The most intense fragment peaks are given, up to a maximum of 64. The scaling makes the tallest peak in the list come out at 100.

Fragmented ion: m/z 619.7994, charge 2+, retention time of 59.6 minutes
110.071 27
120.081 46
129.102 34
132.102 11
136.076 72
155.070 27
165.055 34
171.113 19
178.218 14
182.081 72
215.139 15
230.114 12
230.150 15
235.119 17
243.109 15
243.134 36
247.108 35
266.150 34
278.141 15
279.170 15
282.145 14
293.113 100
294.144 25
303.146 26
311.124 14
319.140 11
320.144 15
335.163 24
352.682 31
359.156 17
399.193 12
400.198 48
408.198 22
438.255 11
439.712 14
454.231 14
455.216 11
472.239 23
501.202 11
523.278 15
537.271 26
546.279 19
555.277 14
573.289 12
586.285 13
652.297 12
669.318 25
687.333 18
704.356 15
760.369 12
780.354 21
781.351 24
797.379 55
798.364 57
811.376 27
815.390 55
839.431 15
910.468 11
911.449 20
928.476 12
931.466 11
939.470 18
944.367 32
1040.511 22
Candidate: QTELTNQLEY, probability 0.99
Molecular formula: C53H83N13O21; Calculated mass: 1237.5826 Da; Share of listed intensity explained: 39%; Cleavages seen: 8 of 9; Measured neutral mass: 1237.584 Da
Marked peaks:
110.071 27 ?
120.081 46 ?
129.102 34 ?
132.102 11 ?
136.076 72 Y immonium
155.070 27 ?
165.055 34 ?
171.113 19 ?
178.218 14 ?
182.081 72 y(1)
215.139 15 ?
230.114 12 b(2)
230.150 15 ?
235.119 17 ?
243.109 15 ?
243.134 36 ?
247.108 35 ?
266.150 34 ?
278.141 15 ?
279.170 15 ?
282.145 14 ?
293.113 100 y(2)-H2O
294.144 25 ?
303.146 26 ?
311.124 14 y(2)
319.140 11 ?
320.144 15 ?
335.163 24 ?
352.682 31 ?
359.156 17 b(3)
399.193 12 ?
400.198 48 ?
408.198 22 ?
438.255 11 ?
439.712 14 ?
454.231 14 b(4)-H2O
455.216 11 b(4)-NH3
472.239 23 b(4)
501.202 11 ?
523.278 15 ?
537.271 26 ?
546.279 19 ?
555.277 14 b(5)-H2O
573.289 12 b(5)
586.285 13 ?
652.297 12 ?
669.318 25 b(6)-H2O
687.333 18 b(6)
704.356 15 ?
760.369 12 ?
780.354 21 ?
781.351 24 ?
797.379 55 b(7)-H2O
798.364 57 b(7)-NH3
811.376 27 ?
815.390 55 b(7)
839.431 15 ?
910.468 11 b(8)-H2O
911.449 20 b(8)-NH3
928.476 12 b(8)
931.466 11 ?
939.470 18 ?
944.367 32 ?
1040.511 22 ?

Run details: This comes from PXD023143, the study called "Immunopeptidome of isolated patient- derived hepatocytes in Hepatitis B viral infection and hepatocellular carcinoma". Species: Homo sapiens. Recorded for this sample: extract: HLA-I bound peptides (immunoprecipitation). Proteolytic digestion was not part of the sample preparation. The spectra come from Orbitrap Fusion Lumos, and fragmentation was by HCD.